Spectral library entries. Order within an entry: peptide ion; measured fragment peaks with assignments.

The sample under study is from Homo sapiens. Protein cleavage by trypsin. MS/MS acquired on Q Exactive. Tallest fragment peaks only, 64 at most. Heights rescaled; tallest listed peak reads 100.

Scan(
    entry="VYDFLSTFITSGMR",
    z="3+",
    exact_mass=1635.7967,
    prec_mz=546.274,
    m_z=[120.0812,129.1021,133.0858,136.0759,158.0928,161.0931,175.1192,187.1075,187.1455,189.0862,215.1382,219.3808,219.4079,221.1282,233.1650,235.1076,235.1447,261.1604,263.1031,263.1388,279.0983,305.7628,318.1453,330.1812,346.1527,357.1655,358.1164,359.1129,363.1796,376.1286,376.1859,378.1653,415.1257,426.1658,433.1366,433.2007,447.1866,450.2134,507.2317,525.2308,539.2543,551.1646,551.2609,638.3140,664.3456,701.3228,811.4151,912.4573,963.4611,999.4853],
    int=[100,2,8,36,2,2,12,2,3,2,3,7,7,4,12,11,24,6,13,8,4,3,3,2,2,2,30,7,16,3,4,13,3,6,58,3,2,32,3,2,2,3,84,6,32,2,12,2,6,6],
    ann=["Imm-F","","","Imm-Y","y1-NH3","ST-CO internal","y1","","IT-CO internal","ST internal","IT internal","","","","FL-CO internal","DF-CO internal","a2","FL internal","DF internal","b2","YD internal","","","","y3-NH3","","","","y3","","DFL internal","b3","","YDF internal","","","","y4","b4-H2O","b4","","","y5","b5","y6","","y7","y8","","y9"]
)
Probability correct: 0.99

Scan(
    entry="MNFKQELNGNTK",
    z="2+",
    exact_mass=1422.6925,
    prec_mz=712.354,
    m_z=[104.0529,120.0808,129.1025,130.0652,130.0859,147.1124,157.0755,170.0593,175.1190,184.1700,185.0710,201.1000,217.9869,218.0130,246.0906,248.1597,276.1708,305.7631,305.7994,338.1814,393.1570,416.1326,451.2671,533.2661,599.3846,646.3444,649.3077,775.3913,886.4222,903.4462,1031.5480,1032.5293,1178.5693],
    int=[47,12,100,93,9,11,30,26,13,9,26,8,57,28,72,13,26,26,8,25,28,8,12,9,32,10,8,12,36,33,13,10,10],
    ann=["Imm-M","Imm-F","y1-H2O","","y1-NH3","y1","","","","","","","","","b2","y2","","","","","b3","","","y5","","y6","b5","y7","y8-NH3","y8","y9","",""]
)
Probability correct: 0.99

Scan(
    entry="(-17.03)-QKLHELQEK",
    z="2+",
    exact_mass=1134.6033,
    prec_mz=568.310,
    m_z=[102.0555,110.0716,129.1023,130.0865,143.1169,147.1128,157.1336,175.1190,217.6363,222.1236,240.1344,251.1484,258.1446,276.1548,305.7641,325.2207,335.2072,353.2182,386.2005,387.1875,392.2041,404.2120,448.7449,462.2827,490.2766,517.2990,559.3004,619.3159,646.3459,732.4007,783.4037,860.4534,896.4738,989.5040],
    int=[8,10,100,33,7,58,7,24,72,16,48,6,28,18,21,6,24,23,6,6,18,9,6,29,25,28,6,23,47,19,44,21,10,10],
    ann=["Imm-E","Imm-H","y1-H2O","y1-NH3","","y1","","","","b2-H2O","b2","LH internal","y2-H2O","y2","","a3","b3-H2O","b3","y3-H2O","y3-NH3","y6^2+","y3","y7^2+","a4","b4","y4","p-H2O^2+","b5","y5","b6","y6","b7","y7","b8"]
)
Probability correct: 0.99

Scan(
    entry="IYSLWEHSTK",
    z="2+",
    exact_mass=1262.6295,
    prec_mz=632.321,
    m_z=[102.0554,110.0718,120.0811,129.1022,130.0863,136.0757,147.1129,155.0811,159.0924,173.1288,175.1188,185.1642,201.1231,207.1138,208.1087,209.0920,226.1192,240.1338,249.1595,251.1027,277.1543,284.1228,302.1133,305.7659,319.1403,335.1938,344.1609,346.1762,364.1869,450.7328,472.2448,485.2435,494.2480,500.7357,501.2356,502.2491,509.2361,523.7078,538.2072,575.7776,597.2390,601.2932,603.2975,620.3442,623.3118,623.8159,653.3003,684.8680,734.3949,762.3727,780.3818,787.3769,900.4532,969.4883,987.4921,1150.5477],
    int=[12,16,13,46,17,100,34,4,6,5,14,30,5,4,6,10,4,10,89,5,30,4,4,15,6,11,3,20,13,6,19,4,7,4,4,12,3,4,4,5,14,19,4,20,5,7,5,12,11,4,4,25,11,4,63,18],
    ann=["Imm-E","Imm-H","","y1-H2O","y1-NH3","Imm-Y","y1","","Imm-W","SL-CO internal","","","SL internal","","","","","","a2","YS internal","b2","","","","","y3","","b3-H2O","b3","y7^2+","y4","y8-H2O^2+","y8^2+","","","","","","","y9^2+","","y5","","","p-H2O^2+","p-NH3^2+","","","","","","y6","y7","y8-H2O","y8","y9"]
)
Probability correct: 0.99